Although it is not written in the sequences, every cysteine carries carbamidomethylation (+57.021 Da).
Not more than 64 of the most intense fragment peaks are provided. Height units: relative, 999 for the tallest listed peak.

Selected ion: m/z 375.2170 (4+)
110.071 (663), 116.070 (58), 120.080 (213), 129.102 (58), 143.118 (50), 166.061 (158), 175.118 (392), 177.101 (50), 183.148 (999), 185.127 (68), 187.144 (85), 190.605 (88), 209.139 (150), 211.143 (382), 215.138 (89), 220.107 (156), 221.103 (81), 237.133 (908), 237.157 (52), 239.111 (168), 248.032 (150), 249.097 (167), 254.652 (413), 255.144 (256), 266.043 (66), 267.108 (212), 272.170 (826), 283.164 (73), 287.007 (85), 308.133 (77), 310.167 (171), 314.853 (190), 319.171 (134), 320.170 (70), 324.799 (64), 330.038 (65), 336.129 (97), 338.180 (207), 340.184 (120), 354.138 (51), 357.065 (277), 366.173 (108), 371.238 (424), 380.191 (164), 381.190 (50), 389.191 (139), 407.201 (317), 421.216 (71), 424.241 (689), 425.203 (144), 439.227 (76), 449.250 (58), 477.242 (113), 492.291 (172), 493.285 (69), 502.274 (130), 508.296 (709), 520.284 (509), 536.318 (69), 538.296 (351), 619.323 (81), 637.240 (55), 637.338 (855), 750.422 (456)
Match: VHTSLLPLEHVPR, 99%
PTMs: none; Calculated monoisotopic mass: 1496.8463 Da; Precursor error: -5.0 ppm; Explained intensity: 78%; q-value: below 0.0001; Taxon: Nitrospira moscoviensis; Stretches of unproven order: V1-H2, S4-L5
Identified fragments:
110.071  immonium H
175.118  y1
183.148  internal LP-CO
209.139  a2
211.143  internal LP
221.103  internal HT-H2O
237.133  b2
239.111  internal HT
249.097  internal EH-H2O
254.652  y4++
255.144  y2-NH3
267.108  internal EH
272.170  y2
283.164  y7+++
310.167  y5-H2O++
319.171  y5++
320.170  b3-H2O
338.180  b3
340.184  internal PLE
366.173  internal EHV
371.238  y3
380.191  internal LEH
407.201  b4-H2O
424.241  y7++
439.227  internal HTSL
477.242  internal PLEH
508.296  y4
520.284  b5-H2O
538.296  b5
619.323  y5-H2O
637.338  y5
750.422  y6

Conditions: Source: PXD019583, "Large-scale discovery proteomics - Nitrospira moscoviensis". Material from Nitrospira moscoviensis was analysed. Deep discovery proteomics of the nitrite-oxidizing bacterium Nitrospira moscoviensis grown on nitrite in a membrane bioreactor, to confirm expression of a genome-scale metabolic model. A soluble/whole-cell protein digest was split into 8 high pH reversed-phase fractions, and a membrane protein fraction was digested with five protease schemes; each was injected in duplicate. Sample details: run type: fraction series; strain: M-1; genome: NZ_CP011801.1; material: cells; medium: NOB mineral salts medium with nitrite; setting: membrane bioreactor, steady state; extract: soluble protein fraction, high pH reversed-phase fractionated; fraction: high pH fraction 6. Digestion: trypsin. Instrument | Q Exactive.